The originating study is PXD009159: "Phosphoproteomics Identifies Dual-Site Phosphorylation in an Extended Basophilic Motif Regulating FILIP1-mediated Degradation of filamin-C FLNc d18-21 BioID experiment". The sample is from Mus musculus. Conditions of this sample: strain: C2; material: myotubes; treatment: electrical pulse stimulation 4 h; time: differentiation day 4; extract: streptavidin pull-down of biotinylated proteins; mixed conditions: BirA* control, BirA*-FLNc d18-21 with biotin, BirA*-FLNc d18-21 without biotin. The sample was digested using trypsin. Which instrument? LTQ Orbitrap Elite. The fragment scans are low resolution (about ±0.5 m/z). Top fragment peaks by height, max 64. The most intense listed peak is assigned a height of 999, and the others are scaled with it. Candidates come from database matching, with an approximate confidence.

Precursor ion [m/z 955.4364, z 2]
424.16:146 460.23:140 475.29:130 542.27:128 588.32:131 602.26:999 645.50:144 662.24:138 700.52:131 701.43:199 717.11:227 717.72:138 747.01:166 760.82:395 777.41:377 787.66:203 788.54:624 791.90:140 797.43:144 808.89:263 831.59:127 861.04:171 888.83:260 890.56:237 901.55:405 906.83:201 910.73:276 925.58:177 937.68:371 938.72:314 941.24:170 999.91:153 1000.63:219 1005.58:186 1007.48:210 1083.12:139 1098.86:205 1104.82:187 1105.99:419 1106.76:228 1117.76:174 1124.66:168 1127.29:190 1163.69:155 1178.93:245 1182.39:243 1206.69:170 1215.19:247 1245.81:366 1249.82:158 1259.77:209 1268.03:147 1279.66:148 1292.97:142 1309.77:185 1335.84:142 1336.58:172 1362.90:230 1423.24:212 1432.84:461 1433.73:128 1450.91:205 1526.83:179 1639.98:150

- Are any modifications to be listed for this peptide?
  Yes (a heavy SILAC label on R18).

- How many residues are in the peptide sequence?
  Its length is 18 residues.

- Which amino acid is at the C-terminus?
  It is arginine (R).

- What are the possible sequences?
  DSSTSPGDYVLSVSENSR(+10) (prob. 99%)

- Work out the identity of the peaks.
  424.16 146 unassigned
460.23 140 b5-18
475.29 130 unassigned
542.27 128 unassigned
588.32 131 unassigned
602.26 999 y5
645.50 144 unassigned
662.24 138 unassigned
700.52 131 unassigned
701.43 199 y6
717.11 227 y13^2+
717.72 138 unassigned
747.01 166 unassigned
760.82 395 y14^2+
777.41 377 unassigned
787.66 203 unassigned
788.54 624 y7
791.90 140 unassigned
797.43 144 unassigned
808.89 263 unassigned
831.59 127 unassigned
861.04 171 unassigned
888.83 260 unassigned
890.56 237 unassigned
901.55 405 y8
906.83 201 unassigned
910.73 276 unassigned
925.58 177 unassigned
937.68 371 unassigned
938.72 314 unassigned
941.24 170 unassigned
999.91 153 unassigned
1000.63 219 y9
1005.58 186 unassigned
1007.48 210 unassigned
1083.12 139 unassigned
1098.86 205 unassigned
1104.82 187 unassigned
1105.99 419 unassigned
1106.76 228 unassigned
1117.76 174 unassigned
1124.66 168 unassigned
1127.29 190 unassigned
1163.69 155 y10
1178.93 245 unassigned
1182.39 243 unassigned
1206.69 170 unassigned
1215.19 247 unassigned
1245.81 366 unassigned
1249.82 158 unassigned
1259.77 209 unassigned
1268.03 147 unassigned
1279.66 148 unassigned
1292.97 142 unassigned
1309.77 185 unassigned
1335.84 142 y12
1336.58 172 unassigned
1362.90 230 unassigned
1423.24 212 unassigned
1432.84 461 y13
1433.73 128 y13 13C
1450.91 205 unassigned
1526.83 179 unassigned
1639.98 150 unassigned